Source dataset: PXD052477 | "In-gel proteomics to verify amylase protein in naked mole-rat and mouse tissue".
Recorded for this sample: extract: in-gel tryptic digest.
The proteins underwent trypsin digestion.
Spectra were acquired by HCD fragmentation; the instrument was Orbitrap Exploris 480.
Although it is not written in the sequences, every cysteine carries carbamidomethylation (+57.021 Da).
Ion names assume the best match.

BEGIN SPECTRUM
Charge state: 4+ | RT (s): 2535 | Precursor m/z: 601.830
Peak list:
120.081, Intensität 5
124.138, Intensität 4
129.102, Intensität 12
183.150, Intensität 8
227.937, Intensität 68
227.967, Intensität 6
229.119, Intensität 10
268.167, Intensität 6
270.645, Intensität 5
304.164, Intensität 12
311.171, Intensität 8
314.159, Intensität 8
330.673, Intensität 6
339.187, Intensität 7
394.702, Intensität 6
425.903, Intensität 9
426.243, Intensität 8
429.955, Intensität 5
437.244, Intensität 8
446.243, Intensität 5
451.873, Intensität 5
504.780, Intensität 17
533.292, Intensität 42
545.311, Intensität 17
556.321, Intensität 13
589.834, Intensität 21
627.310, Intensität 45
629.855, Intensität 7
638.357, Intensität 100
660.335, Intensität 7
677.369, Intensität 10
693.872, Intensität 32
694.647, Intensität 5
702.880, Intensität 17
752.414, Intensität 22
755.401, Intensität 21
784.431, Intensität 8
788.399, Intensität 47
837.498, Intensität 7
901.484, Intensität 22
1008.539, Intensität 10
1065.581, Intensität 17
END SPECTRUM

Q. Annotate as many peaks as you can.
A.
  229.119 int(VE)
  268.167 int(PLG)
  304.164 y2
  311.171 int(GPGV)
  314.159 y5²⁺
  330.673 b6²⁺
  394.702 b7²⁺
  425.903 y12³⁺
  446.243 b4
  504.780 y9²⁺
  533.292 y10²⁺
  545.311 b5
  589.834 y11²⁺
  627.310 y5
  629.855 y12-NH3²⁺
  638.357 y12²⁺
  660.335 b6
  693.872 y13-H2O²⁺
  702.880 y13²⁺
  752.414 y14²⁺
  755.401 y6
  788.399 b7
  901.484 b8
  1008.539 y9
  1065.581 y10

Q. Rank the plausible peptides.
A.
1. KM(+15.99)GLVDQLVEPLGPGVKPPEER 0.99

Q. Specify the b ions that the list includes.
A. b4, b5, b6, b7 and b8.

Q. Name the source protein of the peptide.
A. Trifunctional enzyme subunit alpha, mitochondrial (HADHA, G5CBK7, Heterocephalus glaber), residues 214 to 235.